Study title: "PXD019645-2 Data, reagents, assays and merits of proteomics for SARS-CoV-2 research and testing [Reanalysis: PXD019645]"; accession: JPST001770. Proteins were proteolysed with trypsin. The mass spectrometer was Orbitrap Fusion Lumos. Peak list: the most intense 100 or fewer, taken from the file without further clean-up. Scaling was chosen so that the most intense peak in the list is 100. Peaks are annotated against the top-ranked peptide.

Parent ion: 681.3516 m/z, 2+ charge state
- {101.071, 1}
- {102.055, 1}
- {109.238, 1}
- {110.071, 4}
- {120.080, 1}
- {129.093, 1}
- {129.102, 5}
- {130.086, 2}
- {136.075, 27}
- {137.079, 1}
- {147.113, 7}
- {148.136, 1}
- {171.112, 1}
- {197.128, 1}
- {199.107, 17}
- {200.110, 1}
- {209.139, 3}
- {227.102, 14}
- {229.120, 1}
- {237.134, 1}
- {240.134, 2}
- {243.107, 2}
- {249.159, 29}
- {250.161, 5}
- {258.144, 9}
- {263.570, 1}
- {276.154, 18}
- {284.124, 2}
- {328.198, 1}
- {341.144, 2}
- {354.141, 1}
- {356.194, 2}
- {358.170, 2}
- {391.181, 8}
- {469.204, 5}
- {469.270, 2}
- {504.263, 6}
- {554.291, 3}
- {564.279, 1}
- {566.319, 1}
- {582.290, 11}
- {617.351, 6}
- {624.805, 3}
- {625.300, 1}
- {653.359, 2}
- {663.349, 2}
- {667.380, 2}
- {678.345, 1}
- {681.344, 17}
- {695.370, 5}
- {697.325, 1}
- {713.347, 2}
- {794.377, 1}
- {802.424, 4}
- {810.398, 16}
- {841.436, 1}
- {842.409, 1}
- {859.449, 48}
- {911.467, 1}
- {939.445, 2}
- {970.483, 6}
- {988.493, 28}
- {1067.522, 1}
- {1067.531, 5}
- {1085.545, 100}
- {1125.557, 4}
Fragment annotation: 147.113 y1; 276.154 y2; 391.181 y3; 504.263 y4; 617.351 y5; 802.424 y7; 859.449 y8; 988.493 y9; 1085.545 y10; 624.805 y11++; 129.102 y1-H2O; 130.086 y1-NH3; 258.144 y2-H2O; 841.436 y8-H2O; 970.483 y9-H2O; 1067.531 y10-H2O; 356.194 b3-H2O; 249.159 a2; 681.344 prec++; 199.107 int(PE-CO); 227.102 int(PE); 229.120 int(LD); 243.107 int(GGQ); 284.124 int(PEG); 341.144 int(PEGG); 469.204 int(PEGGQ); 582.290 int(PEGGQL); 101.071 immonium Q; 102.055 immonium E; 136.075 immonium Y; 137.079 immonium Y isotope; 200.110 int(PE-CO) isotope; 250.161 a2 isotope
Interpretation: LYPEGGQLLDEK
Probability: 0.99
Mods: none | Elemental formula: C61H96N14O21 | Monoisotopic mass: 1360.6874 Da | Precursor mass error: +0.9 ppm | Share of listed intensity explained: 85% | Bonds covered: 10 of 11 | Neutral mass: 1360.689 Da | Residues whose order the peaks leave open: G6-Q7